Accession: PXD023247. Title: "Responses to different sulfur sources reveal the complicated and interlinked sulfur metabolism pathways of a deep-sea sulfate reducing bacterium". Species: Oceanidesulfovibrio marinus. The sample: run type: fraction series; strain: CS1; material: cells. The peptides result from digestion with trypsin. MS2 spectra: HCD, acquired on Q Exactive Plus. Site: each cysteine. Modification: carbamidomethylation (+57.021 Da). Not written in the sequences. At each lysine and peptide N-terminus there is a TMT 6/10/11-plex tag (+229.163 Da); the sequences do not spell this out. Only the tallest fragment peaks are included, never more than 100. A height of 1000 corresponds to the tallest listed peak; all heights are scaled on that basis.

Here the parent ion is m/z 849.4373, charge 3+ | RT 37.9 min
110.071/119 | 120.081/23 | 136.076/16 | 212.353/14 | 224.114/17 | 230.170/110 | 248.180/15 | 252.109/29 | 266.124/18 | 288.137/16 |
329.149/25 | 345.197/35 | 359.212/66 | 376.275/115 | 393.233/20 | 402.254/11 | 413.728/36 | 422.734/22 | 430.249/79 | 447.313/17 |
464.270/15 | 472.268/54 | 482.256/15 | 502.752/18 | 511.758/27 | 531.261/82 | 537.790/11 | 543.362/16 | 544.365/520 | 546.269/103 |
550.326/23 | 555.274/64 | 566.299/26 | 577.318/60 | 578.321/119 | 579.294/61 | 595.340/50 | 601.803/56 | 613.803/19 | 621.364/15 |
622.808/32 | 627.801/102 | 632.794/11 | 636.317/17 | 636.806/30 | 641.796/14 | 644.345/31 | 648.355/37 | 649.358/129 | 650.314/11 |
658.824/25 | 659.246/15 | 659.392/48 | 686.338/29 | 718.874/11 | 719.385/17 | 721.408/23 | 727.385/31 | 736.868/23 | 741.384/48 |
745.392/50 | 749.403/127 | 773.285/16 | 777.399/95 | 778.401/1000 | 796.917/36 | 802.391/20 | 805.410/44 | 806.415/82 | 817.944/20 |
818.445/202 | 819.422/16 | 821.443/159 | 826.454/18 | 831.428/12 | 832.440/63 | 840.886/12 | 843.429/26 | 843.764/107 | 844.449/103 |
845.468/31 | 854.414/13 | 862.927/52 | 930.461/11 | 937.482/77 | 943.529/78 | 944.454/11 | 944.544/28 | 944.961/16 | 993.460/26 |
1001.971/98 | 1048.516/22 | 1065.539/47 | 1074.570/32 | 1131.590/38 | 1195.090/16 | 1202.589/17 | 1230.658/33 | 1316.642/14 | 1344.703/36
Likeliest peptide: DADITVVMGVNHQDYDPAK
Posterior probability: 99%
Other contenders: none found
Molecular formula: C105[13C]8H178N26[15N]2O36S | Error: +0.5 ppm | Cleavages seen: 16 of 18 | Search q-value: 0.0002 | Protein's organism: Oceanidesulfovibrio marinus | Observed mass: 2545.290 Da
Ions assigned:
ion	m/z
immonium H	110.071
immonium Y	136.076
cleaved tag	230.170
internal VMG	288.137
b1	345.197
y1	376.275
y2	447.313
b3	531.261
y3	544.365
y8(2+)	601.803
b4	644.345
y9-17(2+)	650.314
y9(2+)	658.824
y4	659.392
b5-18	727.385
y11(2+)	736.868
b12(2+)	741.384
b5	745.392
y12(2+)	802.391
b13(2+)	805.410
b6-18	826.454
parent-18(3+)	843.429
parent-17(3+)	843.764
b14-17(2+)	854.414
b14(2+)	862.927
y6	937.482
b7	943.529
b15(2+)	944.454
b15(2+) M+1	944.961
b16-17(2+)	993.460
b16(2+)	1001.971
y7-17	1048.516
y7	1065.539
b8	1074.570
b9	1131.590
y8	1202.589
b10	1230.658
y9	1316.642
b11	1344.703